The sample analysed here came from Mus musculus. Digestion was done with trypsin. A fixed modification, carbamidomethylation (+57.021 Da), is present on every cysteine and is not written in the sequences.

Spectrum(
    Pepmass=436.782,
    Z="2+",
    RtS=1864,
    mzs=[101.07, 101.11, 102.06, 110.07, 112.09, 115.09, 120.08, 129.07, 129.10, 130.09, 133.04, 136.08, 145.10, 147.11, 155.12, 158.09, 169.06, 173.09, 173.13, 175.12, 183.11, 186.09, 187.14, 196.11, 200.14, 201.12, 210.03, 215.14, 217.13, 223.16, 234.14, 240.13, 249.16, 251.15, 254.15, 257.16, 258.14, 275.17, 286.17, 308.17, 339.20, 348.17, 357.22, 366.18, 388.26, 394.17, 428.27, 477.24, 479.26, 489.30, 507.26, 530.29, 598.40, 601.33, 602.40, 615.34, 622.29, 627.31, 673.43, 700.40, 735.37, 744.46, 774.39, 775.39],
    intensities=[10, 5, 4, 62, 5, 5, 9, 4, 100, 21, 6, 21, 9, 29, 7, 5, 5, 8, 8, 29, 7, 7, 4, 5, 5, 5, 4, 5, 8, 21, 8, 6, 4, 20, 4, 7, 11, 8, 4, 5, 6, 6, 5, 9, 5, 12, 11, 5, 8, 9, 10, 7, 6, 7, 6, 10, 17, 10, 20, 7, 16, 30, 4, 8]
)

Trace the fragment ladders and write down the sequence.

The uncharged mass of the precursor at m/z 436.782 (2+) is 871.549 Da.

y-ion ladder, read starting at the C-terminus, from H2O plus a proton (19.018):
y1 147.11: +128.09 = K
y2 275.17: +128.06 = Q
y3 388.26: +113.09 = L/I
y4 489.30: +101.04 = T
y5 602.40: +113.10 = L/I
y6 673.43: +71.03 = A
y7 744.46: +71.03 = A
Last y -> MH+ (whole peptide): 128.10 = K

b series | from N-terminus | start H+ (1.007):
b2 200.14: +199.13 = perhaps A + K (order unknown)
b 598.40: +398.26 = an unresolved gap
From the last b ion to the whole peptide (MH+ - H2O): 256.15 = perhaps K + Q (order unknown)

Assigned peptide KAAITLQK, theoretical mass 871.549 Da. Note that the steps do not separate L from I.

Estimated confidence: near certain
Peak annotations: 101.07 imm Q, 101.11 a1, 129.10 y1-H2O, 130.09 y1-NH3, 147.11 y1, 183.11 b2-NH3, 200.14 b2, 254.15 b3-NH3, 257.16 y2-H2O, 258.14 y2-NH3, 275.17 y2, 286.17 AIT internal, 357.22 AAIT internal, 388.26 y3, 428.27 precursor-NH3(2+), 489.30 y4, 598.40 b6, 602.40 y5, 673.43 y6, 744.46 y7